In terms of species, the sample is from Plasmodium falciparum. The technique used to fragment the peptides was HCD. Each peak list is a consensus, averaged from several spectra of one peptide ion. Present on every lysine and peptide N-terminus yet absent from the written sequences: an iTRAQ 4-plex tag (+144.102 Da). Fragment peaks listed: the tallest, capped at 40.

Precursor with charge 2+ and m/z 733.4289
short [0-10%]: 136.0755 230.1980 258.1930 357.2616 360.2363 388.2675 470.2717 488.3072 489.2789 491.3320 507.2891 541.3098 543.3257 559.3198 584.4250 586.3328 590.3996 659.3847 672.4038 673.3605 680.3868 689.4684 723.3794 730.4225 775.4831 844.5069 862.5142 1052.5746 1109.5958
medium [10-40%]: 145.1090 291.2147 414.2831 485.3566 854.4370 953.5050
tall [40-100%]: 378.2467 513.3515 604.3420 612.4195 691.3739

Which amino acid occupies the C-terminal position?
Lysine, written K.

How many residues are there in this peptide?
11 residues.

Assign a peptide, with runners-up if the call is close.
IVGVVYSPESK
P(correct): 0.99

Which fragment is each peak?
- 604.3420: y4+
- 513.3515: b4+
- 378.2467: y2+
- 691.3739: y5+
- 612.4195: b5+
- 854.4370: y6+
- 414.2831: b3+
- 485.3566: a4+
- 145.1090: whole tag
- 953.5050: y7+
- 291.2147: y1+
- 258.1930: b1+
- 230.1980: a1+
- 775.4831: b6+
- 1109.5958: y9+
- 507.2891: y3+
- 862.5142: b7+
- 357.2616: b2+
- 586.3328: y4-H2O+
- 584.4250: a5+
- 844.5069: b7-H2O+
- 360.2363: y2-H2O+
- 489.2789: y3-H2O+
- 673.3605: y5-H2O+
- 136.0755: imm(Y)
- 1052.5746: y8+

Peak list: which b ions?
b1, b2, b3, b4, b5, b6 and b7.

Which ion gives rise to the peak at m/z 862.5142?
m/z 862.5142, ion b7+, the first 7 residues (IVGVVYS), charge 1+.